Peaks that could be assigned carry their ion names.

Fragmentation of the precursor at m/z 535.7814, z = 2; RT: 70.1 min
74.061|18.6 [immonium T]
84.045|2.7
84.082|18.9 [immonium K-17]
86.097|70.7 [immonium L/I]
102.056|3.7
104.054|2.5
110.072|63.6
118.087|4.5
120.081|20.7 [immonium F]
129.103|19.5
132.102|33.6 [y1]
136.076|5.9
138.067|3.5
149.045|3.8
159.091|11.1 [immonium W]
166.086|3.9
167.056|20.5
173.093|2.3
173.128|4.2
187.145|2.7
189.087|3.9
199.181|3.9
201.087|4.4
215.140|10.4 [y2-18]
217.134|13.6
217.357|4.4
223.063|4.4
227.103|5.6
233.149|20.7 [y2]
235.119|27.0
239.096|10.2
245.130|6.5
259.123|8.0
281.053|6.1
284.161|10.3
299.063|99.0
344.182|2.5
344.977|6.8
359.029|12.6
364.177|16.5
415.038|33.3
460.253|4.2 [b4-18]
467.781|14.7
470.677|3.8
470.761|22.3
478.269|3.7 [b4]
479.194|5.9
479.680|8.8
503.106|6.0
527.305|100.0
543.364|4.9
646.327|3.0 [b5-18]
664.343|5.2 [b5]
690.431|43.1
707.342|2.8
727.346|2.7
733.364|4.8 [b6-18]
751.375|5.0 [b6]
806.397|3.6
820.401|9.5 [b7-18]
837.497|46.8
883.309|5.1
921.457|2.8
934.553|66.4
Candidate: KTFTWSSTL, probability 99%
Chemical formula: C50H75N11O15
Precursor mass error: +3.6 ppm
Cleavages seen: 5 of 8
From protein: Zinc finger protein 57 (ZNF57, Q68EA5)
Species: Homo sapiens
Neutral mass: 1069.548 Da
Order not fixed by the main ion series: K1-T4

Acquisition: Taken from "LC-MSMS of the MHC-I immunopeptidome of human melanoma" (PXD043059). The biological material was derived from Homo sapiens. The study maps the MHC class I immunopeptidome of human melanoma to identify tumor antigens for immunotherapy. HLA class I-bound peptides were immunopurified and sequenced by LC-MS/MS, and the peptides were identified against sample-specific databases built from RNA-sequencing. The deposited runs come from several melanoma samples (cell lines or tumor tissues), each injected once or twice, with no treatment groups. Sample details: extract: MHC class I immunoprecipitated peptides. The experiment did not involve protease digestion of the sample. Measurements were performed with orbitrap as the instrument.